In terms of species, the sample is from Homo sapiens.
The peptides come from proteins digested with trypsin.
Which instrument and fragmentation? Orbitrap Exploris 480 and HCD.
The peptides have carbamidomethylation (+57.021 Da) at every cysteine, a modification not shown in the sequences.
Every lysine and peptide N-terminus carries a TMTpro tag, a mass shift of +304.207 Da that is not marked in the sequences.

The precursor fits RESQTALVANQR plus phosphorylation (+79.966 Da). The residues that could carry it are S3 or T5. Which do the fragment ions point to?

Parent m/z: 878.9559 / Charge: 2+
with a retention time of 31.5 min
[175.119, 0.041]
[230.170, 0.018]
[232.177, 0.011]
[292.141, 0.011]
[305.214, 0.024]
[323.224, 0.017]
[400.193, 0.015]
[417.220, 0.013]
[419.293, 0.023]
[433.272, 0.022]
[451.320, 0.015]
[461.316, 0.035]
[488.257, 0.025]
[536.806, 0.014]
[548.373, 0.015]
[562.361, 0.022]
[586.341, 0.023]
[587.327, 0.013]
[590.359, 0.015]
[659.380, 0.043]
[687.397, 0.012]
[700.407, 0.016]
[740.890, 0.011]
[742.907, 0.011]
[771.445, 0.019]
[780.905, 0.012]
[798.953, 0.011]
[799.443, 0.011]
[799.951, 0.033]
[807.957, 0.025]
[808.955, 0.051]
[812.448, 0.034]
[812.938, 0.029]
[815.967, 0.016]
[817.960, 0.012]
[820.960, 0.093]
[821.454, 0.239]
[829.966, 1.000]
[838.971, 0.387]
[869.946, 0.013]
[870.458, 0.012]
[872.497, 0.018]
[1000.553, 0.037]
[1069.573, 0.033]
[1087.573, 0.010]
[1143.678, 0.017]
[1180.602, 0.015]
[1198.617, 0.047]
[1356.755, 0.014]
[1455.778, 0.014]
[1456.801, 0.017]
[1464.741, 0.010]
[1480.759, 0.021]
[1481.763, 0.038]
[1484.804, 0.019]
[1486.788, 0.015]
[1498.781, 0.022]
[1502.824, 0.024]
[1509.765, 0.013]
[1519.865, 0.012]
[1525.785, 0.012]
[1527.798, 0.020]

y(8)+ at 872.497 and y(9)+ at 1000.553 can be matched with the modification on S3, but not with it on T5. The modification lies on S3, hence RES[Phospho]QTALVANQR.

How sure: confident
Identified fragments:
* 175.12 = y(1)+
* 417.22 = y(3)+
* 488.26 = y(4)+
* 587.33 = y(5)+
* 700.41 = y(6)+
* 771.45 = y(7)+
* 872.50 = y(8)+
* 1000.55 = y(9)+
* 461.32 = b(1)+
* 590.36 = b(2)+
* 400.19 = y(3)-NH3+
* 1069.57 = y(10)-H3PO4+
* 1198.62 = y(11)-H3PO4+
* 659.38 = b(3)-H3PO4+
* 536.81 = b(7)-H3PO4++
* 586.34 = b(8)-H3PO4++
* 1356.76 = b(10)-H3PO4+
* 1484.80 = b(11)-H3PO4+
* 742.91 = b(11)-H3PO4++
* 562.36 = a(2)+
* 829.97 = precursor-H3PO4++
* 869.95 = precursor-H2O++
* 305.21 = tag ion